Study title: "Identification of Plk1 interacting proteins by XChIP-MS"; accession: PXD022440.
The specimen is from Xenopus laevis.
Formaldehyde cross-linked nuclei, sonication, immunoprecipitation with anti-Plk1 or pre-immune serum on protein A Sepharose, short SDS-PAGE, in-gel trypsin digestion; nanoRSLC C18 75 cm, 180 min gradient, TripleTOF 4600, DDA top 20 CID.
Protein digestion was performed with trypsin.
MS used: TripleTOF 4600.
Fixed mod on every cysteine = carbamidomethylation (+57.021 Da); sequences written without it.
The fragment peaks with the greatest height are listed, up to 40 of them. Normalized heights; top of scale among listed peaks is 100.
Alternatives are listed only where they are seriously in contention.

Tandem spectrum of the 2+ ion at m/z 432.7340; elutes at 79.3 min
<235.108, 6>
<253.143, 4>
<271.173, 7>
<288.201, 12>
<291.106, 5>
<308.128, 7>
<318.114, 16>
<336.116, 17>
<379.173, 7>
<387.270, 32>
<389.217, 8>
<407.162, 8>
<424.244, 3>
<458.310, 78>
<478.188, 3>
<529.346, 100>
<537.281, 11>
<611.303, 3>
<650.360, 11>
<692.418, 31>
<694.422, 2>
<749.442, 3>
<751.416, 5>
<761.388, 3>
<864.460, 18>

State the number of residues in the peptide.
Number of residues: 8.

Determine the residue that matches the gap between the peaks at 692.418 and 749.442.
It works out to 57.024, which fits glycine (G) (residue mass 57.021).

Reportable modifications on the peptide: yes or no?
No, nothing to report.

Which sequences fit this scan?
DGYAAVLR, 99%

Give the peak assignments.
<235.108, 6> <internal YA>
<253.143, 4> <?>
<271.173, 7> <y2-NH3>
<288.201, 12> <y2>
<291.106, 5> <?>
<308.128, 7> <a3>
<318.114, 16> <b3-H2O>
<336.116, 17> <b3>
<379.173, 7> <?>
<387.270, 32> <y3>
<389.217, 8> <?>
<407.162, 8> <b4>
<424.244, 3> <?>
<458.310, 78> <y4>
<478.188, 3> <b5>
<529.346, 100> <y5>
<537.281, 11> <?>
<611.303, 3> <?>
<650.360, 11> <?>
<692.418, 31> <y6>
<694.422, 2> <?>
<749.442, 3> <y7>
<751.416, 5> <?>
<761.388, 3> <?>
<864.460, 18> <p>

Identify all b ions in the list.
b3, b4 and b5.

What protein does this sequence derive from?
Aconitate hydratase, mitochondrial (aco2.L, Q9PUG0), residues 433 to 440; number of other genes with the same peptide: 2.

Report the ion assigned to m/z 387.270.
The peak at m/z 387.270 comes from y3, that is, the last 3 residues (VLR), charge 1+.